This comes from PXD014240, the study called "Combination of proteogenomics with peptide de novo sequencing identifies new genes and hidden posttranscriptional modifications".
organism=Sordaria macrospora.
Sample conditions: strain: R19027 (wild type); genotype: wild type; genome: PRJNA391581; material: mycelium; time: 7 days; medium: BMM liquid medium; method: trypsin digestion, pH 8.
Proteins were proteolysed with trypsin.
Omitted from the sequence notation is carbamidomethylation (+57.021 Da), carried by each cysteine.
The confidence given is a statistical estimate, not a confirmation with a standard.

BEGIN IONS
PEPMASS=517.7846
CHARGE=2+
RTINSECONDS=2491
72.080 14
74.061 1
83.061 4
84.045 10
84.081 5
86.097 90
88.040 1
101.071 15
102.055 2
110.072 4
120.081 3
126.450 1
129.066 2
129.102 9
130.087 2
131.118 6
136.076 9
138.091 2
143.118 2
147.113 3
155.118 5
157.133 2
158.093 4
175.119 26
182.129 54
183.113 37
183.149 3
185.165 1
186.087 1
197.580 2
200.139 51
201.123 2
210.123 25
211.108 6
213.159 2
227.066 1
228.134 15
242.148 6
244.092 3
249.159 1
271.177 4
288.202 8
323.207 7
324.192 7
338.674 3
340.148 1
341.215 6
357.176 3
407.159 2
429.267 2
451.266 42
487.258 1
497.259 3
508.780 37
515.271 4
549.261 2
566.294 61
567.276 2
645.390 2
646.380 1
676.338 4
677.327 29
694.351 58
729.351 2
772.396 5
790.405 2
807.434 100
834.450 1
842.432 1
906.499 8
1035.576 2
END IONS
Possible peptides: {"QVLQDYLR": 0.99}
Precursor error: -1.0 ppm
Bond coverage: 7 of 7
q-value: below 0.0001
Source protein: Metallo-beta-lactamase domain-containing protein (SMACR_01866, A0A8S8ZTG6)
Protein positions: 118-125
Organism: Sordaria macrospora
Precursor neutral mass: 1033.555 Da
Peak labels:
72.080 → imm(V)
84.045 → imm(Q-17)
86.097 → imm(L/I)
88.040 → imm(D)
101.071 → a1
136.076 → imm(Y)
158.093 → y1-17
175.119 → y1
185.165 → internal-VL-28
200.139 → a2
210.123 → b2-18
211.108 → b2-17
213.159 → internal-VL
228.134 → b2
242.148 → internal-LQ
244.092 → internal-QD
271.177 → y2-17
288.202 → y2
323.207 → b3-18
324.192 → b3-17
338.674 → y5-18(2+)
341.215 → b3
357.176 → internal-LQD
451.266 → y3
508.780 → prec-18(2+)
549.261 → y4-17
566.294 → y4
567.276 → b5-17
676.338 → y5-18
677.327 → y5-17
694.351 → y5
729.351 → b6-18
790.405 → y6-17
807.434 → y6
842.432 → b7-18
906.499 → y7